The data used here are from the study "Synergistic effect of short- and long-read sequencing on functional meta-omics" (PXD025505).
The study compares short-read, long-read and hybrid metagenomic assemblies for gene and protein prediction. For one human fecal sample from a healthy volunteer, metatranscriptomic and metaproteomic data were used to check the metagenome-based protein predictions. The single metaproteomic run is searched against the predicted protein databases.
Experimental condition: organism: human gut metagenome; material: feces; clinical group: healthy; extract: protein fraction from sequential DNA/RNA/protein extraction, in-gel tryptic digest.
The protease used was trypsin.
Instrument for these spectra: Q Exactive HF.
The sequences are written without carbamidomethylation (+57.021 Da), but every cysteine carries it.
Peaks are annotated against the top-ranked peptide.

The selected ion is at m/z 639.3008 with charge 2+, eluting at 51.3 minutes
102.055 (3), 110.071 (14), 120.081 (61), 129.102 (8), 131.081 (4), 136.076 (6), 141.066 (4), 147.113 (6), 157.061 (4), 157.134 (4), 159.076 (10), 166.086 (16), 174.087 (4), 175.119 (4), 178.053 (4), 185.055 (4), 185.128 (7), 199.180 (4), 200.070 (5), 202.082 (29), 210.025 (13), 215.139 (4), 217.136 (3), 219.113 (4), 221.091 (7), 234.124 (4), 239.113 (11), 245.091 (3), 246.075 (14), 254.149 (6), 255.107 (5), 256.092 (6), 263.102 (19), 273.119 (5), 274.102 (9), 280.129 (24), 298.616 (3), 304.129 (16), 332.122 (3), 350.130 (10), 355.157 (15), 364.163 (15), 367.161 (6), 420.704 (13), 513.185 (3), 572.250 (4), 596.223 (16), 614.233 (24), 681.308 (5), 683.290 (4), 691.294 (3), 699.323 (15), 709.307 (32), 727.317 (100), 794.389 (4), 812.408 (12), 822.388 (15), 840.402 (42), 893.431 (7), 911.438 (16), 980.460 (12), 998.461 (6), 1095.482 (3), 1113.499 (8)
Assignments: immonium H at 110.071 | immonium F at 120.081 | internal-GT-CO at 131.081 | internal-GT-H2O at 141.066 | internal-IA-CO at 157.134 | internal-GT at 159.076 | y1 at 166.086 | internal-SN-CO at 174.087 | internal-IA at 185.128 | internal-SN at 202.082 | internal-TL at 215.139 | b2 at 239.113 | internal-ASN-H2O at 255.107 | y2-NH3 at 263.102 | internal-ASN at 273.119 | y2 at 280.129 | b6-H2O++ at 298.616 | y3-NH3 at 350.130 | b7-H2O++ at 355.157 | b7++ at 364.163 | y3 at 367.161 | b8++ at 420.704 | b5 at 513.185 | b6-H2O at 596.223 | b6 at 614.233 | a7 at 699.323 | b7-H2O at 709.307 | b7 at 727.317 | a8 at 812.408 | b8-H2O at 822.388 | b8 at 840.402 | b9-H2O at 893.431 | b9 at 911.438 | b10-H2O at 980.460 | b10 at 998.461 | b11-NH3 at 1095.482
Candidate: HTCGGTLIASNF
Reliability: secure
Next best: none
Molecular formula: C54H84N16O18S
Calculated monoisotopic mass: 1276.5870 Da
Cleavages seen: 8 of 11
Measured neutral mass: 1276.587 Da
Termini: one end was not made by the enzyme